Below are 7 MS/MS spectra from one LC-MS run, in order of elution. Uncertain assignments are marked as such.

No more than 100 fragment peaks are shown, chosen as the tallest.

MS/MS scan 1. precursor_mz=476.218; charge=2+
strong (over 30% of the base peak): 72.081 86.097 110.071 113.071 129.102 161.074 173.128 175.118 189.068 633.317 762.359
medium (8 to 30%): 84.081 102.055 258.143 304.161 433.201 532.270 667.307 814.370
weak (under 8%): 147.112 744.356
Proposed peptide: GMETVEER selected as M+1
Confidence in the match: 99%
PTMs: none | Calculated mass: 949.4175 Da
Matched peaks: 175.118 y1 +R | 304.161 y2 +E | 433.201 y3 +E | 532.270 y4 +V | 633.317 y5 +T | 762.359 y6 +E | 189.068 b2 +GM | 744.356 y6-H2O | 161.074 a2 | 72.081 Imm-V | 102.055 Imm-E

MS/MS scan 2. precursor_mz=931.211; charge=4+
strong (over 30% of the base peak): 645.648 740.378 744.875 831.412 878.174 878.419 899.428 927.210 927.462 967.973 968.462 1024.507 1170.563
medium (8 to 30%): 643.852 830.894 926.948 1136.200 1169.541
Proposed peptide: LVADWNKDEVAFDAVIHHGDSDQLRGVC(cam)QQVAK selected as M+1
Confidence in the match: 60%
Matched peaks: 643.852 y11^2 | 744.875 y13^2 +SD | 830.894 y15^2 +GD | 899.428 y16^2 +H | 967.973 y17^2 +H | 645.648 y17^3 | 1024.507 y18^2 +I | 1170.563 b10

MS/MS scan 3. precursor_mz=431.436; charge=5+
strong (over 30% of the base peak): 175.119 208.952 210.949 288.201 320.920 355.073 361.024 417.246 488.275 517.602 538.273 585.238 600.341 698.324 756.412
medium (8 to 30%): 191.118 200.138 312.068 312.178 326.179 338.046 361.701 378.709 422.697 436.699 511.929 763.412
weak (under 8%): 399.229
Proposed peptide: KGNTHLALDDIRESIAELR selected as M+2
Confidence in the match: 90%
PTMs: none | Calculated mass: 2150.1444 Da
Matched peaks: 175.119 y1 +R | 288.201 y2 +L | 417.246 y3 +E | 538.273 b5 | 326.179 b6^2 +L | 361.701 b7^2 +A | 517.602 b14^3

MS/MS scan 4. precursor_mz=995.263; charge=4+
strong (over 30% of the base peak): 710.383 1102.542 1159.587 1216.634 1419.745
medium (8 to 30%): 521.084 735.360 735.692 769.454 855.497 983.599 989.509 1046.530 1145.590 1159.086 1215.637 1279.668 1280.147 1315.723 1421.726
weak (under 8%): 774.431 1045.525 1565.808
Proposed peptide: VQGKGDSPAQLTAGQGSHIDAQGLVAAPYAVNTGAITAWR selected as M+1
Confidence in the match: 60%
Matched peaks: 774.431 y7 | 989.509 y9 +NT | 1419.745 y13 | 710.383 y13^2 | 1046.530 y31^3 | 1102.542 b23^2 | 735.360 b23^3 | 1159.086 b24^2 +L | 1279.668 b27^2 +VAA | 1421.726 b15-NH3 | 735.692 b23^3 isotope | 1159.587 b24^2 isotope

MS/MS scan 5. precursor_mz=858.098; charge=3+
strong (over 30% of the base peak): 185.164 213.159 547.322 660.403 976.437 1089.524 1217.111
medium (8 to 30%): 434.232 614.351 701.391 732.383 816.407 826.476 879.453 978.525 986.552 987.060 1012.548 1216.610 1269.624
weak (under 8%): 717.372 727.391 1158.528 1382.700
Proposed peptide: VLMDLKKDFEYVIC(cam)DSPAGIEK selected as M+2
Confidence in the match: 85%
PTMs: carbamidomethylation on C14 | Calculated mass: 2569.2808 Da
Matched peaks: 614.351 y6 | 816.407 y8 +DS | 976.437 y9 +C(cam) | 1089.524 y10 +I | 213.159 b2 +VL | 1382.700 b11 | 732.383 b12-H2O^2 | 185.164 a2

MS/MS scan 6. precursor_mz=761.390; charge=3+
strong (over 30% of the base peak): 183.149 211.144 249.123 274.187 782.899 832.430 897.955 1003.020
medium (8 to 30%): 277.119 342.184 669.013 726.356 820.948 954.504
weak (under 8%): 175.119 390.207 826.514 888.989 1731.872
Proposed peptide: FEPLMVLYLTDRTSPEDVR selected as M+1
Confidence in the match: 90%
PTMs: none | Calculated mass: 2280.1460 Da
Matched peaks: 175.119 y1 +R | 274.187 y2 +V | 726.356 y12^2 | 782.899 y13^2 +L | 832.430 y14^2 +V | 897.955 y15^2 +M | 954.504 y16^2 +L | 1003.020 y17^2 +P | 669.013 y17^3 | 277.119 b2 +FE | 249.123 a2 | 183.149 internal PL-CO | 211.144 internal PL | 342.184 internal PLM

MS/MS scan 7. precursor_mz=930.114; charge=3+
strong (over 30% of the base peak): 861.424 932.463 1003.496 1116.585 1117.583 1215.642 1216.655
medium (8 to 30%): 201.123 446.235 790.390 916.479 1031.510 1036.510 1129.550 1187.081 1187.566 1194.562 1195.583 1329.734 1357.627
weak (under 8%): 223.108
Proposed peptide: DLWDSVMINDLKYYDGSVQQIER selected as M+1
Confidence in the match: 90%
PTMs: none | Calculated mass: 2786.3221 Da
Matched peaks: 916.479 y8 | 1031.510 y9 +D | 1194.562 y10 +Y | 1357.627 y11 +Y | 1036.510 y17^2 | 1129.550 y19^2 +SV | 1187.081 y20^2 +D | 201.123 a2

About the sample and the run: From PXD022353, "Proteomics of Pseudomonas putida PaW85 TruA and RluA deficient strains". Species: Pseudomonas putida KT2440. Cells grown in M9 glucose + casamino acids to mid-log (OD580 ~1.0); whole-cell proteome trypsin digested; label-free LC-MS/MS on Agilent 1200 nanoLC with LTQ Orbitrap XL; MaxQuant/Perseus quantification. Recorded for this sample: strain: PaW85 (KT2440 isogenic); material: whole cells; genotype: rluA deletion; medium: M9 glucose + casamino acids; time: mid-log phase. The proteins were cleaved with trypsin. Spectra were acquired on LTQ Orbitrap XL.